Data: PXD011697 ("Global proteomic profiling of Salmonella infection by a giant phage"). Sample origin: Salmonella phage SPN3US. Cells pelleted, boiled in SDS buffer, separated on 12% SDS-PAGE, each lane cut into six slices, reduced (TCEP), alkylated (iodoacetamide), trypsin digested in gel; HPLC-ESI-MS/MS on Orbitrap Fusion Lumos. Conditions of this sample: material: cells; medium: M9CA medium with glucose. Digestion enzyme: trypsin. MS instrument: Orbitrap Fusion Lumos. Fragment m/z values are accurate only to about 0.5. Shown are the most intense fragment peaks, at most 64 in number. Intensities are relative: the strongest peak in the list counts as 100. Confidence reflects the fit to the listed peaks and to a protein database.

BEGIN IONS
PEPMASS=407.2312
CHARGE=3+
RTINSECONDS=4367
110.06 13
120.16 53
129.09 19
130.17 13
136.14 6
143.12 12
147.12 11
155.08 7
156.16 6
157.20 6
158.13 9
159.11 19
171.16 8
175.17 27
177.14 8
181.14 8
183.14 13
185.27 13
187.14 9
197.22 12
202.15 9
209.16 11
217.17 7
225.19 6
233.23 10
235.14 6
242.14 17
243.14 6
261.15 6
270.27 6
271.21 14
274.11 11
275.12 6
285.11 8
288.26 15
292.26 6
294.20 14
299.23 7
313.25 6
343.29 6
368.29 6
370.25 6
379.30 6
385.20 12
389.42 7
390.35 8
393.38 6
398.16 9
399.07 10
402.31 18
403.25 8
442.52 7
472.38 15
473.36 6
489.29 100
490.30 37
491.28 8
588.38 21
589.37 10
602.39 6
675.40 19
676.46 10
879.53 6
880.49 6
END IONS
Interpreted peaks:
| m/z | ion |
|---|---|
| 120.16 | immonium F |
| 129.09 | b2 |
| 158.13 | y1-NH3 |
| 175.17 | y1 |
| 242.14 | b3 |
| 270.27 | y2-H2O |
| 271.21 | y2-NH3 |
| 288.26 | y2 |
| 313.25 | a4 |
| 370.25 | a5 |
| 385.20 | y3-NH3 |
| 398.16 | b5 |
| 402.31 | y3 |
| 489.29 | y4 |
| 490.30 | y4 isotope |
| 588.38 | y5 |
| 589.37 | y5 isotope |
| 675.40 | y6 |
| 676.46 | y6 isotope |
| 879.53 | y8 |
Best match: AGLVGFSVSNLR
How sure: firm, 99%
Runners-up: none
Modifications: none | Elemental formula: C54H90N16O16 | Precursor mass error: -0.2 ppm | Bond coverage: 10 of 11 | Precursor neutral mass: 1218.672 Da | Order taken from the database: A1-G2